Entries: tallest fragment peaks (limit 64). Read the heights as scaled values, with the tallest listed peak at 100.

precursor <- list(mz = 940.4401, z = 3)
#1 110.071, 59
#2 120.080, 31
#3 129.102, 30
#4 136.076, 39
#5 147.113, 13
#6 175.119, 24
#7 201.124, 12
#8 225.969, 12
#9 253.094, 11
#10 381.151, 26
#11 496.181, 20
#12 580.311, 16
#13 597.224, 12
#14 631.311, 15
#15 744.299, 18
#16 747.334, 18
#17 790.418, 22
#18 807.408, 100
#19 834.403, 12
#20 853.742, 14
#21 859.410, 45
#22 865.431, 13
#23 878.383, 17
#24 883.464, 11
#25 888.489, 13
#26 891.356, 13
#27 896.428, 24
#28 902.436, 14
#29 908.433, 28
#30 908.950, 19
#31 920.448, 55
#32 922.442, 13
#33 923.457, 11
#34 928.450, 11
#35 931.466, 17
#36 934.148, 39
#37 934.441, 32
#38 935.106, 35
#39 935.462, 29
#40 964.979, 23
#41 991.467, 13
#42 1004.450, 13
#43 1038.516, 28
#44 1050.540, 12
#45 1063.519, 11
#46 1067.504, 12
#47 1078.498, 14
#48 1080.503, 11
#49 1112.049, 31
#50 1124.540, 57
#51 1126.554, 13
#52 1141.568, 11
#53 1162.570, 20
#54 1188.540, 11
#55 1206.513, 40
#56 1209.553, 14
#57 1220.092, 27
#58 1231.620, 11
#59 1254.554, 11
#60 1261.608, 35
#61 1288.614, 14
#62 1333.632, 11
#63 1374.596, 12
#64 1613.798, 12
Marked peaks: y14²⁺ at 807.408, immonium H at 110.071, y9 at 1124.540, y7 at 920.448, y22³⁺ at 859.410, b10 at 1206.513, immonium Y at 136.076, y10 at 1261.608, prec-H2O³⁺ at 934.441, y19²⁺ at 1112.049, immonium F at 120.080, y16²⁺ at 908.433, y18²⁺ at 1038.516, y21²⁺ at 1220.092, b3 at 381.151, y1 at 175.119, y17²⁺ at 964.979, b4 at 496.181, y20²⁺ at 1162.570, b6 at 744.299, y4 at 580.311, y10²⁺ at 631.311, y22²⁺ at 1288.614, y7-H2O at 902.436, b8 at 1004.450, b7 at 891.356, int(LS) at 201.124, b12 at 1374.596, y14 at 1613.798, y8 at 1067.504, b5 at 597.224, int(HD) at 253.094
What it could be: {"DQHDTFFLSDPALAHGFPQDYLER": "99%"}
Elemental formula: C128H179N33O40
Calculated monoisotopic mass: 2818.2987 Da
Cleavages seen: 15 of 23
Source protein: phenylalanine--tRNA ligase (F2P81_014623, A0A6A4SDU7)
Position in protein: 239-262
Taxon: Scophthalmus maximus
Observed mass: 2818.298 Da
Order taken from the database: D1-Q2, S9-D10, P11-A12, L13-A14, P18-D20, Y21-E23

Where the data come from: The sample analysed here came from Scophthalmus maximus. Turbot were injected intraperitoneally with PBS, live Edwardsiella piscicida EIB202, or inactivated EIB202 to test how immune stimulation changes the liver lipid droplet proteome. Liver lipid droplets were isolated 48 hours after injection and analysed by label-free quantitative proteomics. Proteins were proteolysed with trypsin. Fragmentation by HCD; spectra measured on Q Exactive HF.